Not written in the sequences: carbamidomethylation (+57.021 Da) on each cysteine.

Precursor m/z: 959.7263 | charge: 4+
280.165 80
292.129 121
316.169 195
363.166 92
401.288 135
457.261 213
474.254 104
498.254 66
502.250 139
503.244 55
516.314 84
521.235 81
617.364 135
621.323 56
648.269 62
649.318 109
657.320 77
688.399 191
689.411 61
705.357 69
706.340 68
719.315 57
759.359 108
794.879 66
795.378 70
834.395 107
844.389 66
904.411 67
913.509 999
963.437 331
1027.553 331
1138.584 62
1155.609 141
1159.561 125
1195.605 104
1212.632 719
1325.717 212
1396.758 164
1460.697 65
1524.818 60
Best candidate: MIAWFGGAEPVTAEGAM(ox)ALASAYQAIGQNPQATDLIR
Confidence: 99%
Mods: oxidation on M17; Monoisotopic mass: 3834.8709 Da; Matched intensity: 85%; Cleavages seen: 19 of 36; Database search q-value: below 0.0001; From protein: Soluble lytic murein transglycosylase SdpA (sdpA, A0A0H3C7P1); Neutral mass: 3834.876 Da
Matched peaks: 292.13: internal YQ, 316.17: b3, 363.17: internal AYQ, 401.29: y3, 457.26: y8^2, 474.25: a4, 498.25: internal PVTAE, 502.25: b4, 516.31: y4, 617.36: y5, 621.32: a5, 649.32: b5, 688.40: y6, 706.34: b6, 834.40: b8, 913.51: y8, 963.44: b9, 1027.55: y9, 1138.58: y10-17, 1155.61: y10, 1159.56: b11, 1195.61: y11-17, 1212.63: y11, 1325.72: y12, 1396.76: y13, 1460.70: b14, 1524.82: y14

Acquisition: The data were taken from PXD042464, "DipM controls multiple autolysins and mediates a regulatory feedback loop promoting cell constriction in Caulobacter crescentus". Sample species: Caulobacter vibrioides. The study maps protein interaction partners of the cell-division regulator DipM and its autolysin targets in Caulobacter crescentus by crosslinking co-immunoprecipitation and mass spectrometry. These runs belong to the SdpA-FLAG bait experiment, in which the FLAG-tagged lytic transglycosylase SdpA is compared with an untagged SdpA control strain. Recorded for this sample: strain: NA1000 derivative; material: cells; extract: anti-FLAG co-immunoprecipitation after formaldehyde crosslinking. Peptides were generated by digestion with trypsin. Spectra were recorded on Q Exactive Plus using HCD fragmentation.